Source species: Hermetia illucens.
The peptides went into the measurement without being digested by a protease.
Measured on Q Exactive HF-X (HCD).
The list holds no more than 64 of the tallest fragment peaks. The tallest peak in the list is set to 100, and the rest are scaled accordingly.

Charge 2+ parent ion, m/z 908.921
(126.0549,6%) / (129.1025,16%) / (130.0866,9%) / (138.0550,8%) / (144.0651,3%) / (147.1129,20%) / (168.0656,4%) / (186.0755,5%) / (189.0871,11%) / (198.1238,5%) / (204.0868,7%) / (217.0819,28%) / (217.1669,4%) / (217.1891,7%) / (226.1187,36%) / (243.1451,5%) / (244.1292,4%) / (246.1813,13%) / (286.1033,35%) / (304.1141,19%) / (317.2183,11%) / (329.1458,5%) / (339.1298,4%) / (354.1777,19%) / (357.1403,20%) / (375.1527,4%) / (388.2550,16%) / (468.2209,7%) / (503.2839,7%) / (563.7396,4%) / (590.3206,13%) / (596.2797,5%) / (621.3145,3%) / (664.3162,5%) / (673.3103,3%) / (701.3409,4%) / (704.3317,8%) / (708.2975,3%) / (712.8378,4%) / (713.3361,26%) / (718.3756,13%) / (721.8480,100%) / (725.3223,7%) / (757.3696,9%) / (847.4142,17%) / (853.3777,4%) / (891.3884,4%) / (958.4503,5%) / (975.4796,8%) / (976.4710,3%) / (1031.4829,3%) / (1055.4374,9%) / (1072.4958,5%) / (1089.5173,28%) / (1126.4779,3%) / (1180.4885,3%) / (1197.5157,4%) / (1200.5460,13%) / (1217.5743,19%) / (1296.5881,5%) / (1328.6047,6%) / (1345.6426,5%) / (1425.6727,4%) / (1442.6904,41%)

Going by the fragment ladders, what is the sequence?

The uncharged mass of the precursor at m/z 908.921 (2+) is 1815.827 Da.

y ladder, read from the C-terminal end, beginning with water plus a proton (19.018):
y1 147.1129: +128.0951 = K
y2 246.1813: +99.0684 = V
y3 317.2183: +71.0370 = A
y4 388.2550: +71.0367 = A
y5 503.2839: +115.0289 = D
y6 590.3206: +87.0367 = S
y7 718.3756: +128.0550 = Q
y8 847.4142: +129.0386 = E
y9 975.4796: +128.0654 = Q
y10 1089.5173: +114.0377 = N
y11 1217.5743: +128.0570 = Q
y12 1345.6426: +128.0683 = Q
y13 1442.6904: +97.0478 = P
Gap from the last y ion to MH+: 374.14 = residues not identified by this step

The b ions, taken from the N-terminus, build up from a proton (1.007):
b2 217.0819: +216.0746 = a mass that would fit C + L/I, or D + T, or E + S
b3 304.1141: +87.0322 = S
b4 375.1527: +71.0386 = A

Sequence with mass gaps: {216.0746}SAPQQNQEQSDAAVK.

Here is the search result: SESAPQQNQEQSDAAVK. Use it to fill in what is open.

Gap 216.0746 -> SE (216.075)
Its calculated mass is 1815.823 Da, and the precursor gives 1815.827.

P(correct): 99%
Annotated peaks: 129.1025 (y1-H2O) | 130.0866 (y1-NH3) | 147.1129 (y1) | 189.0871 (a2) | 198.1238 (PQ-CO internal) | 217.0819 (b2) | 226.1187 (PQ internal) | 246.1813 (y2) | 286.1033 (b3-H2O) | 304.1141 (b3) | 317.2183 (y3) | 354.1777 (PQQ internal) | 357.1403 (b4-H2O) | 375.1527 (b4) | 388.2550 (y4) | 468.2209 (PQQN internal) | 503.2839 (y5) | 590.3206 (y6) | 596.2797 (PQQNQ internal) | 664.3162 (y12-H2O^2+) | 701.3409 (y7-NH3) | 712.8378 (y13-H2O^2+) | 713.3361 (y13-NH3^2+) | 718.3756 (y7) | 721.8480 (y13^2+) | 725.3223 (PQQNQE internal) | 757.3696 (y14^2+) | 847.4142 (y8) | 958.4503 (y9-NH3) | 975.4796 (y9) | 1072.4958 (y10-NH3) | 1089.5173 (y10) | 1200.5460 (y11-NH3) | 1217.5743 (y11) | 1328.6047 (y12-NH3) | 1345.6426 (y12) | 1425.6727 (y13-NH3) | 1442.6904 (y13)